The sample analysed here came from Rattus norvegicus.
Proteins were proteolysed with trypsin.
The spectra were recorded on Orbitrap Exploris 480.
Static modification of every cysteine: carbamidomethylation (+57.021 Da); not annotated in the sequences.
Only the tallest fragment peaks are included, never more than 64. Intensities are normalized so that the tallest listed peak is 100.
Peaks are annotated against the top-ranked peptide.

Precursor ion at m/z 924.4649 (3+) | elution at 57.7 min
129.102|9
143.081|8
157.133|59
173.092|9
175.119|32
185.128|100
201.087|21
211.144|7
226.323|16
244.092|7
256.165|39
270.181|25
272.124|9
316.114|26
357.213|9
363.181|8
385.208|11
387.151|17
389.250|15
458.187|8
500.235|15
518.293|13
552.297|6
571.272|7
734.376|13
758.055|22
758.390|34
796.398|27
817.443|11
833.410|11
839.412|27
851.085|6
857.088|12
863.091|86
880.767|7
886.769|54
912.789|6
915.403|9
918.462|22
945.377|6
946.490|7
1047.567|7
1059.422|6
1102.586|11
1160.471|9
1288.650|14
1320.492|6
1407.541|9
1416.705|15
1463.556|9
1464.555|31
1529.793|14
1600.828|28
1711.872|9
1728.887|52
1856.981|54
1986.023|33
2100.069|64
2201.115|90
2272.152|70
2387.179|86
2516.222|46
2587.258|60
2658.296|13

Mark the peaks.
175.119 [y1 +R], 389.250 [y3 +TL], 518.293 [y4 +E], 817.443 [y7 +GLE], 946.490 [y8 +E], 1102.586 [y9 +R], 1288.650 [y11 +GE], 1416.705 [y12 +Q], 1529.793 [y13 +L], 1600.828 [y14 +A], 1728.887 [y15 +Q], 1856.981 [y16 +K], 1986.023 [y17 +E], 2100.069 [y18 +N], 2201.115 [y19 +T], 2272.152 [y20 +A], 2387.179 [y21 +D], 2516.222 [y22 +E], 839.412 [y22^3+], 2587.258 [y23 +A], 863.091 [y23^3+], 2658.296 [y24 +A], 886.769 [y24^3+], 185.128 [b2 +LA], 256.165 [b3 +A], 385.208 [b4 +E], 500.235 [b5 +D], 571.272 [b6 +A], 915.403 [b9 +TNE], 1711.872 [y15-NH3], 157.133 [a2], 357.213 [a4], 918.462 [p-H2O^3+], 143.081 [int. AA], 173.092 [int. AT], 201.087 [int. AE], 244.092 [int. NE], 272.124 [int. AAE], 316.114 [int. AED], 387.151 [int. AAED]

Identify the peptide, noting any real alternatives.
* LAAEDATNEKQALQGEREGLEETLR (confidence 99%)